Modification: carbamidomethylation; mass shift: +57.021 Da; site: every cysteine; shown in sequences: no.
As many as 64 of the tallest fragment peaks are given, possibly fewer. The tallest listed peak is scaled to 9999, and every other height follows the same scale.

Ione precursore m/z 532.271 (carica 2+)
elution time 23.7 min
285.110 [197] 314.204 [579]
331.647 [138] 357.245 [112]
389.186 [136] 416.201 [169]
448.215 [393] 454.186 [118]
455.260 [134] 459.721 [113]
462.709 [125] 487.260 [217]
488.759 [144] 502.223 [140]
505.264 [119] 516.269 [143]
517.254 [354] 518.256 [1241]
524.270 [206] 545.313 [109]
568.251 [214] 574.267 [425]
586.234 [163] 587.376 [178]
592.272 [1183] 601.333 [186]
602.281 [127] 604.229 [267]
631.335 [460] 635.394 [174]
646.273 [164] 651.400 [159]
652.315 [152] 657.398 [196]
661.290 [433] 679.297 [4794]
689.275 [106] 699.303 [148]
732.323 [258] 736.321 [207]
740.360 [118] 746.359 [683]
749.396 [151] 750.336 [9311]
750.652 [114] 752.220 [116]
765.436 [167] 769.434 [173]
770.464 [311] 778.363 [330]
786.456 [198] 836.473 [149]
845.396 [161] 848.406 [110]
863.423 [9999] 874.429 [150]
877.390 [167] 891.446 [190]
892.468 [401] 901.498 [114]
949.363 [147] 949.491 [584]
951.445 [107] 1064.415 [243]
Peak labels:
- y3 +WDK, 448.215
- y5 +GS, 592.272
- y6 +S, 679.297
- y7 +A, 750.336
- y8 +L, 863.423
- y9++ +L, 488.759
- b3 +SLL, 314.204
- y5-H2O, 574.267
- y6-H2O, 661.290
- y6-NH3++, 331.647
- y7-H2O, 732.323
- y8-H2O, 845.396
Sequence: SLLASGSWDK
Estimated probability: 99%
Also possible: n/a
Modified residues: none | Molecular formula: C47H74N12O16 | Calculated monoisotopic mass: 1062.5346 Da | Explained intensity: 71% | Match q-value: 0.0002 | Source protein: Poly(A)+ RNA export protein (PDIGIT_LOCUS11850, A0A9W4UM52) | Taxon: Periconia digitata | Observed mass: 1062.527 Da | Order not shown by the fragments: G6-S7, W8-K10

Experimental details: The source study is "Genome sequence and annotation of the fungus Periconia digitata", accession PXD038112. The sample was prepared from Periconia digitata. The sample: strain: Y3 (CNCM I-4278); material: mycelium. Digestion of the proteins employed trypsin. MS/MS acquired on timsTOF Pro.